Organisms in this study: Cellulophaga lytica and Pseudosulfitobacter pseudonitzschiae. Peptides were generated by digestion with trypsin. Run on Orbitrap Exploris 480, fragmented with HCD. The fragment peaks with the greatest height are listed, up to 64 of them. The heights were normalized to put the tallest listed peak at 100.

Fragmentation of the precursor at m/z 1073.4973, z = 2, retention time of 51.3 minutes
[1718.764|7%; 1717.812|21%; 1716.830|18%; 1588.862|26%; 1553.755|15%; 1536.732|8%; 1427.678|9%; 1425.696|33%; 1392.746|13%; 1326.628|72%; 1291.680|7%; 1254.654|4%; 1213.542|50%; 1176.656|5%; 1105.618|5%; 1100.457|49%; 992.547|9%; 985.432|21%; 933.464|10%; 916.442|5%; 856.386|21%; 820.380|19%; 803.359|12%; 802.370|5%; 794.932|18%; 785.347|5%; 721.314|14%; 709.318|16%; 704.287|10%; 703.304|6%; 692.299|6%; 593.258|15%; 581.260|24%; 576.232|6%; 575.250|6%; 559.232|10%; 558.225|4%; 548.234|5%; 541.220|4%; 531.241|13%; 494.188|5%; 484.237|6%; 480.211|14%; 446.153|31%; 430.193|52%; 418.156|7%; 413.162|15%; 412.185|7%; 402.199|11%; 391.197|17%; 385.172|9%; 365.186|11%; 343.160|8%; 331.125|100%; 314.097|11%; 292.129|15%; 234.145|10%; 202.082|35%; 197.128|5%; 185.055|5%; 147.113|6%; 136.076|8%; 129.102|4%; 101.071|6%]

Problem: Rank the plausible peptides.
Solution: SNEVYQVLLDEFQTDMSK (prob. 90%)

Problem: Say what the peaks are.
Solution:
immonium Q	101.07
y1-H2O	129.10
immonium Y	136.08
y1	147.11
b2-NH3	185.06
b2	202.08
y2	234.15
int YQ	292.13
b3-NH3	314.10
b3	331.13
int NEV	343.16
y3	365.19
int VYQ	391.20
a4	402.20
b4-H2O	412.19
b4	430.19
y4	480.21
b5-H2O	575.25
b5-NH3	576.23
y5	581.26
b5	593.26
y6-NH3	692.30
b6-H2O	703.30
b6-NH3	704.29
y6	709.32
b6	721.31
b7-H2O	802.37
b7-NH3	803.36
b7	820.38
y7	856.39
b8-NH3	916.44
b8	933.46
y8	985.43
y9	1100.46
y10	1213.54
y11	1326.63
y12	1425.70
y13-NH3	1536.73
y13	1553.76
y14	1716.83

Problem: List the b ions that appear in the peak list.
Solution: b2, b3, b4, b5, b6, b7 and b8.

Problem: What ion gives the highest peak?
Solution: The annotation at m/z 331.125 is b3, which stands for the first 3 residues (SNE), charge 1+.

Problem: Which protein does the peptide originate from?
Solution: Translation initiation factor IF-2 (infB, F0RCH9, Cellulophaga lytica), residues 43 to 60.

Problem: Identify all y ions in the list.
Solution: y1, y2, y3, y4, y5, y6, y7, y8, y9, y10, y11, y12, y13 and y14.